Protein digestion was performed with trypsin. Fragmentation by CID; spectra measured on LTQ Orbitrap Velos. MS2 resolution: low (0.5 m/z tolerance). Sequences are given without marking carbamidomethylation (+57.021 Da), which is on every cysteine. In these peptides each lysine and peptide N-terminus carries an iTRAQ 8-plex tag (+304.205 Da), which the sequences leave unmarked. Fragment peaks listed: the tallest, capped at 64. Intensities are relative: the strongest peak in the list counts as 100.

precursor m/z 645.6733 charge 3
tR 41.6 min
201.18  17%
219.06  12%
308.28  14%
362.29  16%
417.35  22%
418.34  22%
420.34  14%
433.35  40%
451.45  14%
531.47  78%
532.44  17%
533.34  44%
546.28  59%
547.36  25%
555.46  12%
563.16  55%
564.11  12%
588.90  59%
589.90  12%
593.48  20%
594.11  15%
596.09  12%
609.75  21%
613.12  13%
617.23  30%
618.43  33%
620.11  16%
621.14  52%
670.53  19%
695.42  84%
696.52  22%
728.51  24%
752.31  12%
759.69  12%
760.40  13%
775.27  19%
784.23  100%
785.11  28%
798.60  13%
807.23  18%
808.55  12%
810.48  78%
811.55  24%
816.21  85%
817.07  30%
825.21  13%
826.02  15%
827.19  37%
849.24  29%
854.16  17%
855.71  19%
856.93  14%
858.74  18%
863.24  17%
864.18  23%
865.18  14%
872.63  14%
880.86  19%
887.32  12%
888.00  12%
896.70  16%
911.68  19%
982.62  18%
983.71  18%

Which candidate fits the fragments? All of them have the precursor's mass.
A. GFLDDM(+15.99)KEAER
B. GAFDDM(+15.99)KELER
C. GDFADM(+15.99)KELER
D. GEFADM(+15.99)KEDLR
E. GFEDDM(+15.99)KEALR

B. Ion types: b and y; matched: 3 for A, 12 for B, 10 for C, 3 for D and 2 for E.

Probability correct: 99%
Peak annotations:
y3	417.35
y4	546.28
y6++	563.16
y7++	621.14
b1	362.29
b2	433.35
b5	810.48
b4 or b7++	695.42
y4 isotope	547.36
b5 isotope	811.55